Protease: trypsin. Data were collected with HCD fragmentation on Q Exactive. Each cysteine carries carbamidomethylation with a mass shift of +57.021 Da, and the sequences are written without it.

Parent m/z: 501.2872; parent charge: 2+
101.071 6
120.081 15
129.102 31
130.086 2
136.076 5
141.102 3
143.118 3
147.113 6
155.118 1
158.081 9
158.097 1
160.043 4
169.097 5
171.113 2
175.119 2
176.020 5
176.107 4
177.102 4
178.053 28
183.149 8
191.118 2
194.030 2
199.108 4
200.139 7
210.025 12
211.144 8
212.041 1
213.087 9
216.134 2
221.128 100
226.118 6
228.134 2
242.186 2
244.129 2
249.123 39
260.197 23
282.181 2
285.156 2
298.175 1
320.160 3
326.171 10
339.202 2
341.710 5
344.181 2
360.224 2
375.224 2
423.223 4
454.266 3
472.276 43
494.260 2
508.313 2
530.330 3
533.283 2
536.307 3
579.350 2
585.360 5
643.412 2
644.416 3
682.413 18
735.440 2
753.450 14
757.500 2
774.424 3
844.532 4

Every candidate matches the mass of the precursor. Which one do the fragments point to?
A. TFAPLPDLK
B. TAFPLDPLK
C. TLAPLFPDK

A. b and y ions matched to peaks: 10 for A, 7 for B and 1 for C.

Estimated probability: 0.99
Annotation: {"120.081": "imm F", "129.102": "y1-H2O", "130.086": "y1-NH3", "141.102": "internal-AP-CO", "147.113": "y1", "169.097": "internal-AP", "183.149": "internal-PL-CO", "211.144": "internal-PL", "213.087": "internal-PD", "221.128": "a2", "242.186": "y2-H2O", "249.123": "b2", "260.197": "y2", "282.181": "internal-APL", "320.160": "b3", "326.171": "internal-LPD", "341.710": "y6²⁺", "375.224": "y3", "423.223": "internal-PLPD", "454.266": "y4-H2O", "472.276": "y4", "536.307": "internal-PLPDL", "585.360": "y5", "682.413": "y6", "735.440": "y7-H2O", "753.450": "y7"}